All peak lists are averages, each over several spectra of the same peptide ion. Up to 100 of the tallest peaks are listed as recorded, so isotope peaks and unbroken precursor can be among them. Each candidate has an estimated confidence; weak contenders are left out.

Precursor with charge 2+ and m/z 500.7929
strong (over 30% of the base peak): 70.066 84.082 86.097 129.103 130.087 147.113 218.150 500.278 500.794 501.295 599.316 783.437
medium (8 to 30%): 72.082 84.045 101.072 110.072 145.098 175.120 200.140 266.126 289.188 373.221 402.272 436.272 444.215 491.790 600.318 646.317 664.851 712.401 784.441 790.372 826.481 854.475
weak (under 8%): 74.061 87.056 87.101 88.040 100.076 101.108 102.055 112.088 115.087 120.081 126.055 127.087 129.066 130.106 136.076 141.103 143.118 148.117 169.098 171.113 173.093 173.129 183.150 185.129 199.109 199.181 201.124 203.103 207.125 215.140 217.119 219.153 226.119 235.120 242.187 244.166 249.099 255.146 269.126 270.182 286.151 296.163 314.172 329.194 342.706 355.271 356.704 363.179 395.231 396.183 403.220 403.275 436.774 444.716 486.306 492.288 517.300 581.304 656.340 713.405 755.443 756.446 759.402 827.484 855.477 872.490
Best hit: ERVVDLAAK
Match probability: 99%
Close rivals: nothing close
Mods: none | Monoisotopic mass: 999.5713 Da | Intensity explained: 67% | Bond coverage: 7 of 8 | Protein: Carbamoyl phosphate synthase large chain (carB, P00968) | Residues: 955-963 | Residues the ladder does not order: none
Matched peaks:
72.082: imm(V)
84.045: imm(E-H2O)
84.082: imm(K-NH3)
86.097: imm(L/I)
87.101: imm(L/I) iso1
88.040: imm(D)
101.108: imm(K)
102.055: a1
112.088: imm(R-NH3)
129.103: y1-H2O
130.087: y1-NH3
130.106: y1-H2O iso1
147.113: y1
148.117: y1 iso1
185.129: LA internal
200.140: y2-H2O
201.124: y2-NH3
218.150: y2
219.153: y2 iso1
269.126: b2-NH3
286.151: b2
289.188: y3
314.172: VVD internal
356.704: b6++
402.272: y4
403.275: y4 iso1
436.272: y8++
436.774: y8++ iso1
491.790: precursor-H2O++
492.288: precursor-H2O++ iso1
500.794: precursor++
501.295: precursor++ iso1
517.300: y5
581.304: b5-H2O
599.316: b5
600.318: b5 iso1
712.401: b6
713.405: b6 iso1
755.443: a7
756.446: a7 iso1
783.437: b7
784.441: b7 iso1
826.481: a8
827.484: a8 iso1
854.475: b8
855.477: b8 iso1

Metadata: Sample from Escherichia coli. Ions fragmented via HCD.